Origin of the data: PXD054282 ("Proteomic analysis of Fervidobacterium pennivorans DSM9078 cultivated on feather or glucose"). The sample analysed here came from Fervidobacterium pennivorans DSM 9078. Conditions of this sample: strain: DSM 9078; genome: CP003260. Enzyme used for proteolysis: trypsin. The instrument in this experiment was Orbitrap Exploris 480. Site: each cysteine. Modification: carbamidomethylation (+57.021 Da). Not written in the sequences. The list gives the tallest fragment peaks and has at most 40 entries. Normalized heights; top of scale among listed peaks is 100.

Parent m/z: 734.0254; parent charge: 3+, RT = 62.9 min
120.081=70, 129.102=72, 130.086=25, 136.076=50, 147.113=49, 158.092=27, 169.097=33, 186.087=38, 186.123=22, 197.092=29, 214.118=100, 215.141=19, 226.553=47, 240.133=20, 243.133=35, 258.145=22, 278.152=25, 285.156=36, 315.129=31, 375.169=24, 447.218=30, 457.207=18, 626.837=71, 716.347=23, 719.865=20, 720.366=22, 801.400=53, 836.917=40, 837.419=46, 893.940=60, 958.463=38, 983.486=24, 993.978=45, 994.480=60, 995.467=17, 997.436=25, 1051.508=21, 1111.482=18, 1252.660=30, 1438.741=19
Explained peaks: 129.10 (y1-18), 130.09 (y1-17), 136.08 (imm. Y), 147.11 (y1), 158.09 (internal NA-28), 186.09 (internal NA), 186.12 (a2), 197.09 (b2-17), 214.12 (b2), 258.15 (y2-18), 285.16 (b3), 315.13 (internal NAE), 447.22 (y4), 626.84 (y10^2+), 719.87 (y12^2+), 720.37 (y12^2+ isotope), 801.40 (y13^2+), 836.92 (y14^2+), 837.42 (y14^2+ isotope), 893.94 (y15^2+), 958.46 (y16^2+), 983.49 (y8), 993.98 (y17^2+), 994.48 (y17^2+ isotope), 1252.66 (y10), 1438.74 (y12)
Interpretation: VNAENAYADIRPYYLGNEK (confidence 0.99)
Mods: none
Calculated mass: 2199.0596 Da
Precursor mass error: -2.4 ppm
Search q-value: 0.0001
Residues the ladder does not order: V1-N2, A8-D9, I10-R11, P12-L15, G16-E18